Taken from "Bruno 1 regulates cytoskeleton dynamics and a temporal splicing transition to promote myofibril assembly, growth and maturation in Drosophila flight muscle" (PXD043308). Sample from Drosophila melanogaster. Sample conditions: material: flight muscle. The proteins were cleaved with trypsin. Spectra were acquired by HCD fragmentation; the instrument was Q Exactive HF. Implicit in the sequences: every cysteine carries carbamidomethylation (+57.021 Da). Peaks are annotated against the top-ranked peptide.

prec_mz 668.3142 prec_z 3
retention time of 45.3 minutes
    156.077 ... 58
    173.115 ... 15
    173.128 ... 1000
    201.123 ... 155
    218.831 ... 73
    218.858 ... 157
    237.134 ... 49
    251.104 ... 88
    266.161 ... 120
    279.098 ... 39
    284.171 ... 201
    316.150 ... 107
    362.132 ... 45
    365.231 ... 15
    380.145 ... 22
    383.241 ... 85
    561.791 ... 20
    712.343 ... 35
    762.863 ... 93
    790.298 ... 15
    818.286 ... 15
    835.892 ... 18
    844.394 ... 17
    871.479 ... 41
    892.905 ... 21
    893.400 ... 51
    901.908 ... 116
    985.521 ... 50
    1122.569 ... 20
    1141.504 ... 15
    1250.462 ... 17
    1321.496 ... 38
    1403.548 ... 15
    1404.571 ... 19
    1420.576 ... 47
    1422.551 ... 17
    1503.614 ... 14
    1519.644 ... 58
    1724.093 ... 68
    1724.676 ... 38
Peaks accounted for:
173.128 a2
201.123 b2
237.134 internal VH
251.104 internal DY-CO
266.161 y2-H2O
279.098 internal DY
284.171 y2
316.150 b3
362.132 internal DYT-H2O
365.231 y3-H2O
380.145 internal DYT
383.241 y3
561.791 y10++
712.343 y13++
762.863 y14++
844.394 y15++
871.479 y8
892.905 y16-H2O++
893.400 y16-NH3++
901.908 y16++
985.521 y9
1503.614 b14-H2O
Candidates, best first:
  TVDYTADDHNGFNAVVHK, probability 0.99
Modified residues: none
Elemental formula: C87H127N25O30
Precursor error: +1.3 ppm
Explained intensity: 77%
Cleavages seen: 9 of 17
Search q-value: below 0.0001
Protein: GEO11286p1 (CG7072, Q5U126)
Precursor neutral mass: 2001.921 Da
Residues the ladder does not order: T1-V2, A6-D8, G11-V15, H17-K18